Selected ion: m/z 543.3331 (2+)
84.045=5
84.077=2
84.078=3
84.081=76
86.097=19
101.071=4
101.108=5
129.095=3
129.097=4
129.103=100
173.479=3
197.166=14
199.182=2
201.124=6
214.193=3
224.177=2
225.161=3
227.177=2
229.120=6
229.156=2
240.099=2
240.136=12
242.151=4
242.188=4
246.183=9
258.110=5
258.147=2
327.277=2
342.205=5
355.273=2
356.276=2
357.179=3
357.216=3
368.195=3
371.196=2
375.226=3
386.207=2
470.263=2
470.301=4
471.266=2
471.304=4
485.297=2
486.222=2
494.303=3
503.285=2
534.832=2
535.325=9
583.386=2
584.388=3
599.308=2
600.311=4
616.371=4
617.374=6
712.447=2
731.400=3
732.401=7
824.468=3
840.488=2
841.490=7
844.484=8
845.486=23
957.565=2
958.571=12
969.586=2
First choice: KIIDIQEKV (confidence 99%)
Calculated mass: 1084.6492 Da
Cleavages seen: 7 of 8
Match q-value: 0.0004
Organism: Homo sapiens
Measured neutral mass: 1084.652 Da
Ion assignments: {"246.183": "y2 +KV", "375.226": "y3 +E", "503.285": "y4 +Q", "616.371": "y5 +I", "731.400": "y6 +D", "844.484": "y7 +I", "957.565": "y8 +I", "242.188": "b2 +KI", "355.273": "b3 +I", "470.301": "b4 +D", "583.386": "b5 +I", "840.488": "b7 +QE", "229.156": "y2-NH3", "357.216": "y3-H2O", "224.177": "b2-H2O", "225.161": "b2-NH3", "101.108": "a1", "214.193": "a2", "327.277": "a3", "84.045": "E-H2O immonium", "84.081": "K-NH3 immonium", "86.097": "L/I immonium", "101.071": "Q immonium"}

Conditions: The sample was taken from Homo sapiens. Sample details: run type: fraction series; strain: SK-N-MC expressing HLA-A*02:01; material: cells; health: Ewing sarcoma; treatment: interferon gamma; dose: 100 IU/mL; time: 24 h; extract: HLA class I peptides (bb7.2 immunoprecipitation); fraction: 7. No protease digestion was performed before the peptides were measured. Mass spectrometer Orbitrap Fusion, fragmentation HCD.